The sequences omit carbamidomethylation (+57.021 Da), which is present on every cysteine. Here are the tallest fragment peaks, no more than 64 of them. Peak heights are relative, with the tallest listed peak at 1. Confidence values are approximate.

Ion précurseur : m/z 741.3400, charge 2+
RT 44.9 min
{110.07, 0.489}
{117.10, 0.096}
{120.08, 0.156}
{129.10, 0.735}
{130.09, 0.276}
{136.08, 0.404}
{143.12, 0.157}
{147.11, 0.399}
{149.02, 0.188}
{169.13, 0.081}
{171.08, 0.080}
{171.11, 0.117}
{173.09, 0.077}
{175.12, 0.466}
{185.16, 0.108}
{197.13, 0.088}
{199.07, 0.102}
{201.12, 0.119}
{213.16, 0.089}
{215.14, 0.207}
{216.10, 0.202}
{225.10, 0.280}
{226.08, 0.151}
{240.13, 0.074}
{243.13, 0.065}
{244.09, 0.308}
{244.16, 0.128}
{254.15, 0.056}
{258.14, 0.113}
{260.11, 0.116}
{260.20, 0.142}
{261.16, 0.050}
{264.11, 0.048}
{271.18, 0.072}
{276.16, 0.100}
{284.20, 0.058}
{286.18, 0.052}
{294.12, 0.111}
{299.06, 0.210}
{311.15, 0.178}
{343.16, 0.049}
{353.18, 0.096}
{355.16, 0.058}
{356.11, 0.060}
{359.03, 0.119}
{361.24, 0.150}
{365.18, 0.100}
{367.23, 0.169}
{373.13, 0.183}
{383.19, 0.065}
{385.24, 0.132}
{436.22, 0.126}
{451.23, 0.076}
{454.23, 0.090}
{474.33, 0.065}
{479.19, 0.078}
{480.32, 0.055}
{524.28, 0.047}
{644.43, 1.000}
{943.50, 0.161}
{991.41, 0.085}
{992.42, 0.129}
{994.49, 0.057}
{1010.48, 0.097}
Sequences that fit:
* NEEVTENNEYIK (0.90)
PTMs: none
Molecular formula: C62H96N16O26
Calculated monoisotopic mass: 1480.6682 Da
Precursor mass error: -1.8 ppm
Cleavages seen: 5 of 11
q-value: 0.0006
From protein: Novel acetylcholine receptor chaperone (G4VPM3)
Precursor neutral mass: 1480.665 Da
Peak labels:
| m/z | ion |
|---|---|
| 147.11 | y1 |
| 260.20 | y2 |
| 1010.48 | y8 |
| 244.09 | b2 |
| 373.13 | b3 |
| 129.10 | y1-H2O |
| 130.09 | y1-NH3 |
| 226.08 | b2-H2O |
| 356.11 | b3-NH3 |
| 216.10 | a2 |
| 136.08 | Imm-Y |

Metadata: The biological source of the sample is Schistosoma mansoni. Sample details: material: male head; time: adult, 45 days after mouse infection; sex: male. Protease for the digest: trypsin.